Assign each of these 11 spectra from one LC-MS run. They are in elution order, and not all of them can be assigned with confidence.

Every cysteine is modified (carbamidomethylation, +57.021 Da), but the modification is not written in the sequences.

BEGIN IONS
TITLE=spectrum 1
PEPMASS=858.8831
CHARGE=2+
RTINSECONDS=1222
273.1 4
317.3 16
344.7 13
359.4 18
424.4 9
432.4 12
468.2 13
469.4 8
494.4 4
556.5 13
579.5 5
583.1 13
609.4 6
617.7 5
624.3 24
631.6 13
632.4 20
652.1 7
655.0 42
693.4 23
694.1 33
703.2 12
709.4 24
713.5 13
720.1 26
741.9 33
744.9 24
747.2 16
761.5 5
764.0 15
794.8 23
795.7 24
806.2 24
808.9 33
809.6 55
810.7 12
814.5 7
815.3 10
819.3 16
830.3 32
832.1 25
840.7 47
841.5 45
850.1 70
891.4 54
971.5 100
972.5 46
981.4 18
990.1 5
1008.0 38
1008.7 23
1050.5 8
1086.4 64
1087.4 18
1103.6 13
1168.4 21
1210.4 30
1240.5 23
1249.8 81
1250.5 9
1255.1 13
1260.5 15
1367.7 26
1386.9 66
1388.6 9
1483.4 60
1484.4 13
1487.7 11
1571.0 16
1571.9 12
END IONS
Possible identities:
1) GATTHYDYVCSEVSK [0.99]
Elemental formula: C73H109N19O27S
Calculated monoisotopic mass: 1715.7461 Da
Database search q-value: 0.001
Ion assignments:
  468.2 b5+
  694.1 y11++
  709.4 y6+
  830.3 y14++
  850.1 precursor-H2O++
  891.4 b8-H2O+
  971.5 y8+
  972.5 y8+ iso1
  1008.7 b9+
  1086.4 y9+
  1087.4 y9+ iso1
  1168.4 b10+
  1249.8 y10+
  1386.9 y11+
  1483.4 b13+
  1484.4 b13+ iso1
  1487.7 y12+

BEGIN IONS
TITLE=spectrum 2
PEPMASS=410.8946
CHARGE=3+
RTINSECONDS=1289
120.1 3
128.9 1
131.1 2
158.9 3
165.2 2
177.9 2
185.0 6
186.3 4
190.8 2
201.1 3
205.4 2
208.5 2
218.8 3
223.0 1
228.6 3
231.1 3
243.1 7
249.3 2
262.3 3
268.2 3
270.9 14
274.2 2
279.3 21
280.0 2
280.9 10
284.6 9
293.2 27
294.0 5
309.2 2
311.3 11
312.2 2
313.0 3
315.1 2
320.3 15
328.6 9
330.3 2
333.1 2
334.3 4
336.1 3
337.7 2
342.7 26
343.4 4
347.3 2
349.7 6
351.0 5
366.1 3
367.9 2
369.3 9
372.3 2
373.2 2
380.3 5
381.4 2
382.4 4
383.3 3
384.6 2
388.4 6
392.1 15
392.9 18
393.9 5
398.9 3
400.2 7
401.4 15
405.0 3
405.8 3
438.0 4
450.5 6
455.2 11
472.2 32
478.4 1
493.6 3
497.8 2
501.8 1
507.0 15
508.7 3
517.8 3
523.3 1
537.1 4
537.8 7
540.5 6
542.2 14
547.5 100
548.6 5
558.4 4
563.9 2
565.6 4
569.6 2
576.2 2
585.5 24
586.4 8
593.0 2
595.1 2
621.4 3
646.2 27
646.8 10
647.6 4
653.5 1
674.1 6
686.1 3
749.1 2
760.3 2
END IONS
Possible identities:
1) KTGANLVDDGLK [0.80]
Ion assignments:
  293.2 b6++
  342.7 b7++
  472.2 b5+
  547.5 y5+
  548.6 y5+ iso1
  585.5 b6+
  586.4 b6+ iso1

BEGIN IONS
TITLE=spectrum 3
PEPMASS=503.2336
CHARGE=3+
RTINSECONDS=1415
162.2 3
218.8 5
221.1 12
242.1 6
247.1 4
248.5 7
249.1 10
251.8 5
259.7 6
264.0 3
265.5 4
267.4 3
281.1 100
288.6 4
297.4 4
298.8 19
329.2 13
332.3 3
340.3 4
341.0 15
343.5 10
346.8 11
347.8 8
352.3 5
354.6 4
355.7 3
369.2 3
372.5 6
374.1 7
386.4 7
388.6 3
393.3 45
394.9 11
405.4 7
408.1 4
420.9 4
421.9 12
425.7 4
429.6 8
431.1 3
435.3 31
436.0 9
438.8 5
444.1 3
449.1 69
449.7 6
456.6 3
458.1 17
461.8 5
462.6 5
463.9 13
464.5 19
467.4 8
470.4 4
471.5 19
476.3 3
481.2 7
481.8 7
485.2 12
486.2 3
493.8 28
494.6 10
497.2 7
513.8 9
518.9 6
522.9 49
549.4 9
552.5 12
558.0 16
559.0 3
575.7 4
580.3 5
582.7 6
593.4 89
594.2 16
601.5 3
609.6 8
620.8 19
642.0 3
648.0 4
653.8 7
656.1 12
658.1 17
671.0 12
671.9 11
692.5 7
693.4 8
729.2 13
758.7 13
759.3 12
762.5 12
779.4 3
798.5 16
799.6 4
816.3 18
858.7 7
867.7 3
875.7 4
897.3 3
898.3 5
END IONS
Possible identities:
1) M(ox)PDLNAASVEAAM(ox)R [0.90]
Elemental formula: C60H102N18O23S2
Calculated monoisotopic mass: 1506.6807 Da
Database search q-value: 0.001
Ion assignments:
  346.8 y6++
  393.3 y3+
  449.1 b9-H2O++
  458.1 b9++
  513.8 b10-H2O++
  522.9 b10++
  549.4 b11-H2O++
  593.4 y5+
  594.2 y5+ iso1
  658.1 b6+
  729.2 b7+
  779.4 y7+
  816.3 b8+

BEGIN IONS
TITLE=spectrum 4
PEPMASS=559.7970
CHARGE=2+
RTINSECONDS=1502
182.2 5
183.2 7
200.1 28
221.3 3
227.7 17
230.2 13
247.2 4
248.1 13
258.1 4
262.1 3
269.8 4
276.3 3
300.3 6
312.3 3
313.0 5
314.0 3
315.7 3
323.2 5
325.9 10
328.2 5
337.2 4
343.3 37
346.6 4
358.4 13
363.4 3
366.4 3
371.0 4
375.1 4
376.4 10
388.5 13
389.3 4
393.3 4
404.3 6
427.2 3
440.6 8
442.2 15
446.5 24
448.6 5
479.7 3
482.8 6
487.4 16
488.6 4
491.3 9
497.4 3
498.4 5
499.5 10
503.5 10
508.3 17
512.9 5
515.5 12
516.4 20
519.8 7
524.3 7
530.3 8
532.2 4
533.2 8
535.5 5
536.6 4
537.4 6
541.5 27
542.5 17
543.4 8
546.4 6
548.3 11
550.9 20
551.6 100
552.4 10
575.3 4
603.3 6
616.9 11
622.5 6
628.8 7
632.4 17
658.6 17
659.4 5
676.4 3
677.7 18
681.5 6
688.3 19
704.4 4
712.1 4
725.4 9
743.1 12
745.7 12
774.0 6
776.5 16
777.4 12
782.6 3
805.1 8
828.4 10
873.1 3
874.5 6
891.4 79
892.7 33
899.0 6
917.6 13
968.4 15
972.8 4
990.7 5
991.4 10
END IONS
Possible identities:
1) NIDVWDKTK [0.99]
Elemental formula: C50H79N13O16
Calculated monoisotopic mass: 1117.5768 Da
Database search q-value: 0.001
Ion assignments:
  200.1 a2+
  230.2 y2-H2O+
  248.1 y2+
  343.3 b3+
  376.4 y3+
  442.2 b4+
  491.3 y4+
  550.9 precursor-H2O++
  725.4 b6-H2O+
  776.5 y6+
  874.5 y7-NH3+
  891.4 y7+

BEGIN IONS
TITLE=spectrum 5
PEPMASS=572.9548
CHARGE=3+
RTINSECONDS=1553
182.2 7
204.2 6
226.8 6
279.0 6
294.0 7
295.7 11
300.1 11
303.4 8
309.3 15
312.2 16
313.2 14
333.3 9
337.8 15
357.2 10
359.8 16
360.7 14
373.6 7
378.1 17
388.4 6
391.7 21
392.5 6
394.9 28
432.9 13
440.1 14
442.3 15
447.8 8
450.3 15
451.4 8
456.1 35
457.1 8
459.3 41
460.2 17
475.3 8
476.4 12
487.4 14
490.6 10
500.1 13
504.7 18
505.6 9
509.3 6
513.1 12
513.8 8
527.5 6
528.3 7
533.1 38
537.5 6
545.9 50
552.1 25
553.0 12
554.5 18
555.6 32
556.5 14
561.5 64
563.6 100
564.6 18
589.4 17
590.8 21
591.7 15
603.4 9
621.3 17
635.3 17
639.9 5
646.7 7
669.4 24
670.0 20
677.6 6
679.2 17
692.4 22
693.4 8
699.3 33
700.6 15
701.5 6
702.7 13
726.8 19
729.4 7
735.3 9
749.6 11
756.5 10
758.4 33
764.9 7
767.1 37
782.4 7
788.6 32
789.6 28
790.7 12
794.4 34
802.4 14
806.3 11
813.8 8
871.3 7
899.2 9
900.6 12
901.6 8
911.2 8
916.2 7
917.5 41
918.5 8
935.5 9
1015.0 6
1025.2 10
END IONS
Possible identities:
1) LALHSIM(ox)ENTDDITK [0.99]
Elemental formula: C72H121N19O27S
Calculated monoisotopic mass: 1715.8400 Da
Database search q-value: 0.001
Ion assignments:
  391.7 b7++
  456.1 b8++
  459.3 y4-NH3+ or y8-H2O++
  476.4 y4+
  563.6 b10++
  621.3 b11++
  635.3 b6+
  692.4 y6+
  693.4 y6+ iso1
  735.3 b13++
  767.1 y13++
  782.4 b7+
  802.4 y14++
  806.3 y7+
  935.5 y8+

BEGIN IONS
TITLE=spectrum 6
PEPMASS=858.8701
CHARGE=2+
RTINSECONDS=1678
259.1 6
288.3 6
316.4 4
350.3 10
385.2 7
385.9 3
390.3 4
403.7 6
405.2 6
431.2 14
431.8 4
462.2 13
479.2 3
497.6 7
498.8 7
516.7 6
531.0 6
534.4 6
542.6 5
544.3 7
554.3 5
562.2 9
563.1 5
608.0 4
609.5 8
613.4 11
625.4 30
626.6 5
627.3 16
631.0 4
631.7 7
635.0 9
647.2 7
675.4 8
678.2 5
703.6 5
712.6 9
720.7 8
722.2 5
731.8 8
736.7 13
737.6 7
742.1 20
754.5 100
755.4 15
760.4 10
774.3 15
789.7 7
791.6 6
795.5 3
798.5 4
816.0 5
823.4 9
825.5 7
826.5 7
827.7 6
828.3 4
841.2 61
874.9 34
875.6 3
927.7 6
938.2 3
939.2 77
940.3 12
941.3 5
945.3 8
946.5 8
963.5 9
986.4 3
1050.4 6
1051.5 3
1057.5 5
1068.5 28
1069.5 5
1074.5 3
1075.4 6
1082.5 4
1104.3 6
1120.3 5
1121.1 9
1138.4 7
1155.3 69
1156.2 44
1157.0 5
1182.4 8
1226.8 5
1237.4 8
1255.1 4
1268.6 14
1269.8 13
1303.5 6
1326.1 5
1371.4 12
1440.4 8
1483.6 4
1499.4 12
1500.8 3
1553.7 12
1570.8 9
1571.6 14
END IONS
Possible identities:
1) EFGDLSENAEYDEAK [0.99]
Elemental formula: C73H105N17O31
Calculated monoisotopic mass: 1715.7162 Da
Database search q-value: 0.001
Ion assignments:
  259.1 b2-H2O+
  431.2 b4-H2O+
  462.2 y4+
  544.3 b5-H2O+
  562.2 b5+
  625.4 y5+
  626.6 y5+ iso1
  635.0 y11++
  720.7 y13++
  754.5 y6+
  755.4 y6+ iso1
  760.4 b7-H2O+
  825.5 y7+
  939.2 y8+
  940.3 y8+ iso1
  945.3 b9-H2O+
  946.5 b9-NH3+
  963.5 b9+
  1050.4 y9-H2O+
  1068.5 y9+
  1069.5 y9+ iso1
  1074.5 b10-H2O+
  1075.4 b10-NH3+
  1138.4 y10-NH3+
  1155.3 y10+
  1156.2 y10+ iso1
  1237.4 b11-H2O+
  1268.6 y11+
  1269.8 y11+ iso1
  1499.4 b13+
  1553.7 b14-NH3+
  1570.8 b14+ or y14-NH3+

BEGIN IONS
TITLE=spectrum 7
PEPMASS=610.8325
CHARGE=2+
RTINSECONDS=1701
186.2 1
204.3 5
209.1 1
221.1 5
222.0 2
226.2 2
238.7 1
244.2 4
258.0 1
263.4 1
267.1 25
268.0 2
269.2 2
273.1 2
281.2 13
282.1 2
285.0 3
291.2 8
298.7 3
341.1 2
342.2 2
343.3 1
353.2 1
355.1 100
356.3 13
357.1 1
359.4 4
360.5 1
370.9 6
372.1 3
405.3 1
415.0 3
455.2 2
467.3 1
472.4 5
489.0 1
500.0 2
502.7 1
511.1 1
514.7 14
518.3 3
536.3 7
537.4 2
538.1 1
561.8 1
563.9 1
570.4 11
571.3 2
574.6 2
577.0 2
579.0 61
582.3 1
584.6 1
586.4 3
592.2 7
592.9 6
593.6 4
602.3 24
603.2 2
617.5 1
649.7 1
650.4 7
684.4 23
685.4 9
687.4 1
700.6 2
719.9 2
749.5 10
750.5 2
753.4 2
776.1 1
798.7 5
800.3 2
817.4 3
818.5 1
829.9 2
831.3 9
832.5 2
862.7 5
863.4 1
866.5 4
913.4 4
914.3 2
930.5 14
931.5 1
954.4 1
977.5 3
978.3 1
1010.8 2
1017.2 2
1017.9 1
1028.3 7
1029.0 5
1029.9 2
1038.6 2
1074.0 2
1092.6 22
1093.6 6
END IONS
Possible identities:
1) KDDIVM(ox)VISGK [0.99]
Elemental formula: C52H93N13O18S
Calculated monoisotopic mass: 1219.6482 Da
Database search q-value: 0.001
Ion assignments:
  204.3 y2+
  244.2 b2+
  291.2 y3+
  342.2 b3-NH3+
  472.4 b4+
  650.4 y6+
  749.5 y7+
  750.5 y7+ iso1
  817.4 b7+
  818.5 b7+ iso1
  862.7 y8+
  930.5 b8+
  931.5 b8+ iso1
  1092.6 y10+
  1093.6 y10+ iso1

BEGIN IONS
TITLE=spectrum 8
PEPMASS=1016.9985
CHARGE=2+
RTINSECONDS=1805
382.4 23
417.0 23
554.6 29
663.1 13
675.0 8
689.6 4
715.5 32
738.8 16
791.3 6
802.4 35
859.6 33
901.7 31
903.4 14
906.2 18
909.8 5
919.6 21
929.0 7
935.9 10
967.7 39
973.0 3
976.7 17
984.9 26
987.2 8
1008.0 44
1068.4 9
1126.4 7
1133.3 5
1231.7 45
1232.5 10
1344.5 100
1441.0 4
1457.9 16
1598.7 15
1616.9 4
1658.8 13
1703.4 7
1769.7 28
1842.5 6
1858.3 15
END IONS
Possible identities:
1) AM(ox)M(ox)PIILSQDGENAIGNAR [0.90]
Elemental formula: C83H141N25O30S2
Calculated monoisotopic mass: 2031.9718 Da
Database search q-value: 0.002
Ion assignments:
  689.6 b6+
  715.5 y7+
  802.4 b7+
  901.7 y9+
  1008.0 precursor-H2O++
  1126.4 y11-H2O+
  1231.7 y12+
  1232.5 y12+ iso1
  1344.5 y13+
  1441.0 y14-NH3+
  1457.9 y14+
  1598.7 b15-H2O+
  1616.9 b15+
  1769.7 b17-H2O+

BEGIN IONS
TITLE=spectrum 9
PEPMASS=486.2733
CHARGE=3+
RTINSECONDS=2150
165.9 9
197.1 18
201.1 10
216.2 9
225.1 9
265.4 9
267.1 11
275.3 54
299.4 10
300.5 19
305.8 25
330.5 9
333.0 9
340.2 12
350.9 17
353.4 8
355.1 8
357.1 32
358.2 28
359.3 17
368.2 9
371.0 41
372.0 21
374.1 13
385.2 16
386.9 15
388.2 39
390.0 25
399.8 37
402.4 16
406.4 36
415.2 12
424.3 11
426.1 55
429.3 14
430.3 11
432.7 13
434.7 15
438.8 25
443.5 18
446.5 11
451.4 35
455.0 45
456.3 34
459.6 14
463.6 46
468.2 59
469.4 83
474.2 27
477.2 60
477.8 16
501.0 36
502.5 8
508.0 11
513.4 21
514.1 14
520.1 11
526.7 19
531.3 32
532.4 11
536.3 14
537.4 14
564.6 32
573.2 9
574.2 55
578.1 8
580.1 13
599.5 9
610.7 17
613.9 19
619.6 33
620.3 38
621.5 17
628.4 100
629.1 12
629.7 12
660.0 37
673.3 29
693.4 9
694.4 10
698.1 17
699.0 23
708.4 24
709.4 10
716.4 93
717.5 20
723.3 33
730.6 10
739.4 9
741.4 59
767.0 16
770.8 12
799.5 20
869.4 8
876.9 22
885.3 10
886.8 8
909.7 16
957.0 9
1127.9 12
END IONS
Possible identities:
1) ISNESPIGSALLGAK [0.99]
Elemental formula: C63H109N17O22
Calculated monoisotopic mass: 1455.7933 Da
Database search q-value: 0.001
Ion assignments:
  201.1 b2+
  275.3 y3+
  330.5 y7++
  388.2 y4+
  399.8 b8++
  443.5 b9++
  463.6 y10++
  531.3 b5+
  532.4 b5+ iso1
  620.3 b13++
  628.4 b6+
  629.1 y13++
  716.4 y8+
  717.5 y8+ iso1
  741.4 b7+

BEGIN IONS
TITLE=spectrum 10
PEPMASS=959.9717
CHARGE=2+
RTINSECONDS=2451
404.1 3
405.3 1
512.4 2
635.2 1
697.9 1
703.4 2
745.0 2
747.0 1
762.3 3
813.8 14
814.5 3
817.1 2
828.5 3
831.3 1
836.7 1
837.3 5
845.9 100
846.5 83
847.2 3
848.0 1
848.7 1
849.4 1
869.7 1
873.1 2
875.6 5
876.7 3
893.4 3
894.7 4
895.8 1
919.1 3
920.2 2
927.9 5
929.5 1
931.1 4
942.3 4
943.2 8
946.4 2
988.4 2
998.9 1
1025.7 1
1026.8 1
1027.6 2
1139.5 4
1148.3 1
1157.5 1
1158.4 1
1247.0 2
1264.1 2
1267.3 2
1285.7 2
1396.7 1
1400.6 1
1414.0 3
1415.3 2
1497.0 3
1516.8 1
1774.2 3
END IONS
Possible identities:
1) EVPGCLM(ox)QILQETQEK [0.90]
Elemental formula: C80H135N21O29S2
Calculated monoisotopic mass: 1917.9176 Da
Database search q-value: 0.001
Ion assignments:
  404.1 y3+
  762.3 y6+
  845.9 y14++
  875.6 y7+
  876.7 y7+ iso1
  931.1 b8+
  1139.5 b10-H2O+

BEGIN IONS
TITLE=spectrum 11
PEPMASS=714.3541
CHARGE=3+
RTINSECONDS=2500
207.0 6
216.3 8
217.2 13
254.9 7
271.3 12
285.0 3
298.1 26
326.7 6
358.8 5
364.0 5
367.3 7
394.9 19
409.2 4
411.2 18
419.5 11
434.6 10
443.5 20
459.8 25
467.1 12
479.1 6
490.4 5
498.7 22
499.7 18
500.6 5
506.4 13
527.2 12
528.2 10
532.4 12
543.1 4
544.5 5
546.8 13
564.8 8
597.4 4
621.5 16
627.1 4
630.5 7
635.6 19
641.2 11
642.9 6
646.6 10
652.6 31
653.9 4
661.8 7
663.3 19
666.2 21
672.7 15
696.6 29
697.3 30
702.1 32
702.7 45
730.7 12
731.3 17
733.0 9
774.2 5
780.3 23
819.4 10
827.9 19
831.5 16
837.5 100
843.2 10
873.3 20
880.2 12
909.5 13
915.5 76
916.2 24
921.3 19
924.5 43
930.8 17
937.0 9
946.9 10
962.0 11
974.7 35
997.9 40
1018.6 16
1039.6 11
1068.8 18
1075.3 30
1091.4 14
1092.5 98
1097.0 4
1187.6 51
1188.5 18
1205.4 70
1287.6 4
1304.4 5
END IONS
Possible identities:
1) ISYDLADNEALVDTNNVFK [0.90]
Elemental formula: C94H145N23O34
Calculated monoisotopic mass: 2140.0324 Da
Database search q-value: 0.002
Ion assignments:
  419.5 y7++
  479.1 b4+
  490.4 y4-NH3+
  546.8 b10++
  621.5 y5+
  652.6 b12++
  663.3 b6+
  819.4 y7-H2O+
  837.5 y7+
  915.5 b17-H2O++
  924.5 b17++
  997.9 b18++
  1092.5 b10+
  1205.4 b11+
  1287.6 b12-NH3+

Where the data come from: Species in the dataset: Acetobacterium wieringae and Anaerotignum neopropionicum DSM 3847. Sample details: strain: Acetobacterium wieringae strain JM + Anaerotignum neopropionicum DSM 3847; material: cell pellet; treatment: carbon monoxide with 20 mM acetate; medium: basal medium with 1 mM formate, 0.1 g/L yeast extract, 20 mM acetate, CO/N2/CO2 (50:30:20) headspace; time: day 15; extract: SDS lysate, in-gel trypsin digest; fraction: gel slice 4. Protease used: trypsin. MS2 spectra: CID, acquired on LTQ Orbitrap. Fragment masses are of low resolution, good to about 0.5 m/z.